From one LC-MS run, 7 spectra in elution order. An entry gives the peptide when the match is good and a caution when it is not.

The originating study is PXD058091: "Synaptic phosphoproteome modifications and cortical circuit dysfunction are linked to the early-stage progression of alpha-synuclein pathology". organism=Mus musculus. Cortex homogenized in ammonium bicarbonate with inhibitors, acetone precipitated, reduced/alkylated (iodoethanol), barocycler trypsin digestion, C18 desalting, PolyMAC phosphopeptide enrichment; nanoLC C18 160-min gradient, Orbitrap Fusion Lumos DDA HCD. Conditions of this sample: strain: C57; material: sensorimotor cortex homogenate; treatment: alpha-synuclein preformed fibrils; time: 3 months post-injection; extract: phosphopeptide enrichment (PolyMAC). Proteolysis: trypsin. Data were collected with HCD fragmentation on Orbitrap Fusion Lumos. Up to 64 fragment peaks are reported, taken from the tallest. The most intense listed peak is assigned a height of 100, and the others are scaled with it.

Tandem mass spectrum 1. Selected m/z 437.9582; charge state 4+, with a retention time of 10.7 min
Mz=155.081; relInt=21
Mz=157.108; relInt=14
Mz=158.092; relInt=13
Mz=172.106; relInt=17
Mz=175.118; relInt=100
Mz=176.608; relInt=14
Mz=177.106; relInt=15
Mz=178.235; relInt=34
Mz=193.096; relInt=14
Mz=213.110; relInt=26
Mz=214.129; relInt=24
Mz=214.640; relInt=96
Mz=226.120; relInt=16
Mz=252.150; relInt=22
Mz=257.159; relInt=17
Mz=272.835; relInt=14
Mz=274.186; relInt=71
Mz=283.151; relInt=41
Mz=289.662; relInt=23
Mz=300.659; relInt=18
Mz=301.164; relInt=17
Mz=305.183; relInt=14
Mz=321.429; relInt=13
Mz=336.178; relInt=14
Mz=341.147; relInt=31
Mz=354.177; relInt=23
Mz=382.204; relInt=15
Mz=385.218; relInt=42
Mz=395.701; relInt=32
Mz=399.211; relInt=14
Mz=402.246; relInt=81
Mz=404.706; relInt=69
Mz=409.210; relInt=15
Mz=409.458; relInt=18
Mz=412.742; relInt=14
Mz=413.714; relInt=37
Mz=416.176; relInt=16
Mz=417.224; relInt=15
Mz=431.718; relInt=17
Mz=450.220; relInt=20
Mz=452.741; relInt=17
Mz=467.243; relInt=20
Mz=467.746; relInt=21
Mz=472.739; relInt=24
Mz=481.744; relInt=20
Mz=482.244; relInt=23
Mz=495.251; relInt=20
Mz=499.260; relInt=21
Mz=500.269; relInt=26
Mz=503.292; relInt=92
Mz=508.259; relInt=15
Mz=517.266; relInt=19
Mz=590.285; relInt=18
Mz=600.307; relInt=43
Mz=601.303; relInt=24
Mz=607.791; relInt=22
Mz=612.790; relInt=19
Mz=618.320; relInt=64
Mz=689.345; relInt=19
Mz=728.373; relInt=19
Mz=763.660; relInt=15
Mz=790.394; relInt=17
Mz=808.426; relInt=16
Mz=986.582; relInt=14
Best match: RS[+79.9663]HSKETPGADTQVR (prob. 55%); else RSHS[+79.9663]KETPGADTQVR (prob. 35%); else RSHSKET[+79.9663]PGADTQVR (prob. 10%)
Fragment matches, assuming the first: internal PG at 155.081, y(1)-H2O at 157.108, y(1)-NH3 at 158.092, y(1) at 175.118, y(4) 2+ at 252.150, y(2)-NH3 at 257.159, y(2) at 274.186, b(5)-H3PO4 2+ at 289.662, y(5)-H2O 2+ at 300.659, y(6)-H2O 2+ at 336.178, b(6)-H3PO4 2+ at 354.177, y(3)-NH3 at 385.218, y(3) at 402.246, b(7)-H3PO4 2+ at 404.706, b(11) 3+ at 416.176, b(4)-H3PO4 at 450.220, y(9) 2+ at 472.739, b(9)-H3PO4 2+ at 481.744, b(9)-H3PO4 2+ M+1 at 482.244, y(4) at 503.292, b(10)-H3PO4 2+ at 517.266, y(5)-H2O at 600.307, y(11) 2+ at 601.303, y(5) at 618.320, y(6) at 689.345, y(7)-H2O at 728.373

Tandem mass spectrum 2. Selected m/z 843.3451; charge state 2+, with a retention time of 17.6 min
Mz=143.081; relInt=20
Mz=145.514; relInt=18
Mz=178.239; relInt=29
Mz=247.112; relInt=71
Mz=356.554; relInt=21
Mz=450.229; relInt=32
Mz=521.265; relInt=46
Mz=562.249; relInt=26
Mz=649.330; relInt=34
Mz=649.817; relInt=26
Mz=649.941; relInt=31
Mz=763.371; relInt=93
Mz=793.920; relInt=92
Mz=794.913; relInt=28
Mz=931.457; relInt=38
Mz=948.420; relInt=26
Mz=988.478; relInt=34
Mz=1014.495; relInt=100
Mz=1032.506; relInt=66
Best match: TS[+79.9663]TSVTS[+79.9663]VNQASTSR (prob. 30%); else TSTS[+79.9663]VTS[+79.9663]VNQASTSR (prob. 30%); else TST[+79.9663]SVTS[+79.9663]VNQASTSR (prob. 15%); else T[+79.9663]STSVTS[+79.9663]VNQASTSR (prob. 10%)
Fragment matches, assuming the first: y(4) at 450.229, y(5) at 521.265, y(6) at 649.330, y(7) at 763.371, y(9)-H3PO4 at 931.457, y(10)-H3PO4 at 1032.506

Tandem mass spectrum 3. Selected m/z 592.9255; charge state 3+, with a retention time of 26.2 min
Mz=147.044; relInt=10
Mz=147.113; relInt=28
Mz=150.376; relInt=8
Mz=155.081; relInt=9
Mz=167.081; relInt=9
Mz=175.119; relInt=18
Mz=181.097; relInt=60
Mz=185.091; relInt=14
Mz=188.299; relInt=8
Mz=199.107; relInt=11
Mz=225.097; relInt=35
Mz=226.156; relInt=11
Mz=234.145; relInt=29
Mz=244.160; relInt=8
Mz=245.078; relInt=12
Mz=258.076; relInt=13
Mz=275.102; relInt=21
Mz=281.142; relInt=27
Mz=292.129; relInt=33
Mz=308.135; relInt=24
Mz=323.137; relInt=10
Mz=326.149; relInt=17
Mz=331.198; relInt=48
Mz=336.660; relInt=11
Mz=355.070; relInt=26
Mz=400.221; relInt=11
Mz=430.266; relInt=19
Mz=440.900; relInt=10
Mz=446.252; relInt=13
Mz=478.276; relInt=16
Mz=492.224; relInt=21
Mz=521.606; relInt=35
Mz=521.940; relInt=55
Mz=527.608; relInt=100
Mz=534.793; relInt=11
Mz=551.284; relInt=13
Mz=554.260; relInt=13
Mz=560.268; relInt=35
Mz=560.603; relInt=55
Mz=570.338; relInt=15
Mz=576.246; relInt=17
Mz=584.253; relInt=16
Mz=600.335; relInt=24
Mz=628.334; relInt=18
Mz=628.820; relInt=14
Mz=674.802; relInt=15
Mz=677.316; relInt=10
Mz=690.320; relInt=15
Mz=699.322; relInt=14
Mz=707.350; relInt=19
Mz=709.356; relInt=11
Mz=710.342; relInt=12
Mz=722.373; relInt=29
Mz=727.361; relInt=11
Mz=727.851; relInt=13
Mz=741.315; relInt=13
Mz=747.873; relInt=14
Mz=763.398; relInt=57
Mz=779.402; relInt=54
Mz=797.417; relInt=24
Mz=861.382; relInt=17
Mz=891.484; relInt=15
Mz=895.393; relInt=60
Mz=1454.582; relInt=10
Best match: HSTPS[+79.9663]PTKYSLS[+79.9663]PSK (prob. 85%); else HSTPS[+79.9663]PTKYS[+79.9663]LSPSK (prob. 10%)
Fragment matches, assuming the first: y(1) at 147.113, b(2) at 225.097, y(2) at 234.145, b(3)-H2O at 308.135, b(3) at 326.149, y(3) at 331.198, y(4)-H3PO4 at 400.221, y(8)-H3PO4 2+ at 446.252, b(5)-H3PO4 at 492.224, parent-H3PO4 3+ at 560.268, parent-H3PO4 3+ M+1 at 560.603, y(6)-H3PO4 at 600.335, b(12)-H3PO4 2+ at 674.802, y(12)-H3PO4 2+ at 677.316, b(7)-H3PO4 at 690.320, y(13)-H3PO4 2+ at 727.851, y(7)-H3PO4 at 763.398, y(7) at 861.382, y(8)-H3PO4 at 891.484

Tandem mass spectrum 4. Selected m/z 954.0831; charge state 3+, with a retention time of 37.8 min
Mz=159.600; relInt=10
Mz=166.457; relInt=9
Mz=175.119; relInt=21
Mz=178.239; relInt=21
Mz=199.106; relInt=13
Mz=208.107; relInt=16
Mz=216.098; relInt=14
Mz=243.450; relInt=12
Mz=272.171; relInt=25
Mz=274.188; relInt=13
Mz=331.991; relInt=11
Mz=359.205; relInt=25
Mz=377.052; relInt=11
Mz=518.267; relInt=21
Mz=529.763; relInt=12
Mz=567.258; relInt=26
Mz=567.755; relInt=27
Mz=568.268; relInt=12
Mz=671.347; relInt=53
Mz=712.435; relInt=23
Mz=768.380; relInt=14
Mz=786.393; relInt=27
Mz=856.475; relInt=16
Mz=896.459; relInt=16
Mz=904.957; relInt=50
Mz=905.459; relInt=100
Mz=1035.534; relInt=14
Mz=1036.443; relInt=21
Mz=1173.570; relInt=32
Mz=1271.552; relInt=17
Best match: KQAEDTISNASSQLSS[+79.9663]PPTS[+79.9663]PQSSPR (prob. 50%); else KQAEDTISNASSQLS[+79.9663]SPPTS[+79.9663]PQSSPR (prob. 15%); else KQAEDTISNASS[+79.9663]QLSSPPTS[+79.9663]PQSSPR (prob. 5%); else KQAEDTISNAS[+79.9663]SQLSSPPTS[+79.9663]PQSSPR (prob. 5%)
Fragment matches, assuming the first: y(1) at 175.119, y(2) at 272.171, y(3) at 359.205, y(10)-H3PO4 2+ at 518.267, b(10) 2+ at 529.763, y(10) 2+ at 567.258, y(10) 2+ M+1 at 567.755, y(6) at 671.347, b(7)-H2O at 768.380, b(7) at 786.393, y(10)-H3PO4 at 1035.534, y(9) at 1036.443

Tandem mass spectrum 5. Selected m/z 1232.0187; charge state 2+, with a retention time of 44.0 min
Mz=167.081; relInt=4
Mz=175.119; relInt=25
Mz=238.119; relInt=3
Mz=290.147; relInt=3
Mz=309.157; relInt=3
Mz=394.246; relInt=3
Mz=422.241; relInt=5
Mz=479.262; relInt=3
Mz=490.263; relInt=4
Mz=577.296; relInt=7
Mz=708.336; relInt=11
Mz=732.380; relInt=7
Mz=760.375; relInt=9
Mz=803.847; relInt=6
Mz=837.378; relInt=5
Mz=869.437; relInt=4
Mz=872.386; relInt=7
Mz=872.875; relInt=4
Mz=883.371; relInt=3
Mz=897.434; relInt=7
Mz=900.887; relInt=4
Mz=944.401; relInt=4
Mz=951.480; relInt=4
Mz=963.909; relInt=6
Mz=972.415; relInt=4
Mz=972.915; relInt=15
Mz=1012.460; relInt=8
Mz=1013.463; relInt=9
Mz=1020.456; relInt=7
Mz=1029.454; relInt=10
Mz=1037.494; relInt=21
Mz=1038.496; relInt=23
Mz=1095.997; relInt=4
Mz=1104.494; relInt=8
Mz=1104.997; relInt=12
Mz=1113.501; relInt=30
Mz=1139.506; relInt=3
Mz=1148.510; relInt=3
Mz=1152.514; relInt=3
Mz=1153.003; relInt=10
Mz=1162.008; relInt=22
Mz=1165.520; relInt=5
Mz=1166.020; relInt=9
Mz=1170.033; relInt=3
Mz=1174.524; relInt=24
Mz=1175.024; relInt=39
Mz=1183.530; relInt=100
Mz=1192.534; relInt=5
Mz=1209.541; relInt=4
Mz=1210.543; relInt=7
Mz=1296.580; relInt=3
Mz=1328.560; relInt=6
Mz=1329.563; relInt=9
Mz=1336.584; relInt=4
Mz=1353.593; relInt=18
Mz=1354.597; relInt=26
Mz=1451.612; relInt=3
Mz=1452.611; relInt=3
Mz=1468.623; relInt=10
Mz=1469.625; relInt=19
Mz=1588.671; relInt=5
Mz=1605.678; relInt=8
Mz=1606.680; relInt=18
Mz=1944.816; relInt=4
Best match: AS[+79.9663]PALGSGHHDGSGDSLEMSSLDR (prob. 99%)
Fragment matches: y(1) at 175.119, b(3)-H3PO4 at 238.119, y(2) at 290.147, b(4)-H3PO4 at 309.157, b(5)-H3PO4 at 422.241, b(6)-H3PO4 at 479.262, y(4) at 490.263, y(5) at 577.296, y(6) at 708.336, b(9)-H3PO4 at 760.375, y(7) at 837.378, b(10)-H3PO4 at 897.434, y(19)-NH3 2+ at 963.909, y(19) 2+ at 972.415, b(11)-H3PO4 at 1012.460, b(11)-H3PO4 M+1 at 1013.463, y(9)-NH3 at 1020.456, y(9) at 1037.494, y(9) M+1 at 1038.496, y(22)-NH3 2+ at 1104.494, y(22)-NH3 2+ M+1 at 1104.997, y(10) at 1152.514, y(11) at 1209.541, y(12) at 1296.580, b(15)-H3PO4 at 1328.560, b(15)-H3PO4 M+1 at 1329.563, y(13)-NH3 at 1336.584, y(13) at 1353.593, y(13) M+1 at 1354.597, y(14)-NH3 at 1451.612, y(14)-NH3 M+1 at 1452.611, y(14) at 1468.623, y(15)-NH3 at 1588.671, y(15) at 1605.678

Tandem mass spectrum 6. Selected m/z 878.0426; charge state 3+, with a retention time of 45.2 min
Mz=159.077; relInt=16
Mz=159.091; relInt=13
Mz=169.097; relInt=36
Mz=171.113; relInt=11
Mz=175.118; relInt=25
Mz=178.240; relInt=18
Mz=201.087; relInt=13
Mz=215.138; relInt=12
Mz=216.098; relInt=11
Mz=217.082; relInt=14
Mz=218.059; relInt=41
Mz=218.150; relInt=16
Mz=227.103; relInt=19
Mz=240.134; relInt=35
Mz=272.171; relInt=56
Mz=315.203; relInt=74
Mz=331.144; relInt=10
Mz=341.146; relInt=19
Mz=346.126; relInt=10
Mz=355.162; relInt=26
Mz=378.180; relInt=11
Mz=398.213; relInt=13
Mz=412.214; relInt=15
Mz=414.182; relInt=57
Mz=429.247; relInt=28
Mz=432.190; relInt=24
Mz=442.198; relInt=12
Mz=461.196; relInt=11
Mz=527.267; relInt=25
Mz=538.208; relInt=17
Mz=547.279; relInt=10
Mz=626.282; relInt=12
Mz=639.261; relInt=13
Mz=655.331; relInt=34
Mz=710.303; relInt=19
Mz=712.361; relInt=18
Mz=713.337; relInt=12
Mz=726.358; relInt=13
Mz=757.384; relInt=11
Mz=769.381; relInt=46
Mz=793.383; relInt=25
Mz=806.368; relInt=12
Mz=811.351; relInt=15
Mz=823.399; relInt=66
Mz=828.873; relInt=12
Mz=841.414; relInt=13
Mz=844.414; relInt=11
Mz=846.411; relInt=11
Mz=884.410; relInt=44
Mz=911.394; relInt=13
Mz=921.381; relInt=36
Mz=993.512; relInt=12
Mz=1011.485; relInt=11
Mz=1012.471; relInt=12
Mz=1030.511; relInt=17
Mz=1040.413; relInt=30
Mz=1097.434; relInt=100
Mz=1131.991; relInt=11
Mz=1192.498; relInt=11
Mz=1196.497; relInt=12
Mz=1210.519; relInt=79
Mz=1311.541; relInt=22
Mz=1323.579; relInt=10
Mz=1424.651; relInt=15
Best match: SALPAADSPGNLEDS[+79.9663]DQDGGPENPAK (prob. 95%)
Fragment matches: b(2) at 159.077, y(2) at 218.150, internal PAA at 240.134, y(3) at 315.203, internal PEN at 341.146, internal PAAD at 355.162, y(4)-NH3 at 412.214, y(4) at 429.247, internal PGNLED at 626.282, y(6) at 655.331, y(7) at 712.361, b(8) at 713.337, y(8) at 769.381, y(9) at 884.410, y(18)-H3PO4 2+ at 911.394, y(10) at 1012.471, y(23)-H3PO4 2+ at 1131.991, y(13)-H3PO4 at 1311.541

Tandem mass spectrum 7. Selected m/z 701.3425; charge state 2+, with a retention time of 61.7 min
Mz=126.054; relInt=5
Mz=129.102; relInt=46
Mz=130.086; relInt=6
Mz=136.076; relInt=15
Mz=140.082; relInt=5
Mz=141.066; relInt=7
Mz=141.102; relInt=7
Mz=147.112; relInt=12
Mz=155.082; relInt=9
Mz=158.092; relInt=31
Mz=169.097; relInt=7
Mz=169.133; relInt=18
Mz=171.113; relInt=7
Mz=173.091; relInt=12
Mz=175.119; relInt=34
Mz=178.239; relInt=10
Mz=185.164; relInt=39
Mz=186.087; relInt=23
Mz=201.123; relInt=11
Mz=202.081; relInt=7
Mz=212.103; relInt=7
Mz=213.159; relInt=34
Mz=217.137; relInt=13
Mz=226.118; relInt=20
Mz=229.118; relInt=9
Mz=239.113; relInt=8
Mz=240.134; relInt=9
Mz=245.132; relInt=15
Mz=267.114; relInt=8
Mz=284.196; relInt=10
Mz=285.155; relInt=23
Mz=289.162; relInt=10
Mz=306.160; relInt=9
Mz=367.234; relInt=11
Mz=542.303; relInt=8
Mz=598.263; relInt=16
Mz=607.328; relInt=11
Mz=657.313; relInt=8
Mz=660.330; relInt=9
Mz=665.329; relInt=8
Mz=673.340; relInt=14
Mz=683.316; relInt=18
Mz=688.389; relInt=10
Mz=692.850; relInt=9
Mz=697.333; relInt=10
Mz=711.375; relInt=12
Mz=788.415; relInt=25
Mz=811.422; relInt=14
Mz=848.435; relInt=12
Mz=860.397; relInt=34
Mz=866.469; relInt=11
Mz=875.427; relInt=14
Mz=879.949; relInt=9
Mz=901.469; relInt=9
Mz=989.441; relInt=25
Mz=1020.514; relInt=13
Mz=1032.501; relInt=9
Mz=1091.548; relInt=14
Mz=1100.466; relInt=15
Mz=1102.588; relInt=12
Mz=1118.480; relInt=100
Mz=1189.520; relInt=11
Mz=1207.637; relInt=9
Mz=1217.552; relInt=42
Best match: VLATAFDT[+79.9663]TLGGR (prob. 55%); else VLATAFDTT[+79.9663]LGGR (prob. 30%)
Fragment matches, assuming the first: y(1)-NH3 at 158.092, y(1) at 175.119, a(2) at 185.164, b(2) at 213.159, b(3) at 284.196, y(3) at 289.162, b(4)-H2O at 367.234, y(10)-H3PO4 at 1020.514, y(11)-H3PO4 at 1091.548, y(10)-H2O at 1100.466, y(10) at 1118.480, y(11) at 1189.520
Likely co-fragmented peptide: NAVEEYVYEMR [z=2] - b(2) at 186.087, b(3) at 285.155, y(2) at 306.160, y(4) at 598.263, y(5) at 697.333, y(6) at 860.397, y(7) at 989.441, y(9) at 1217.552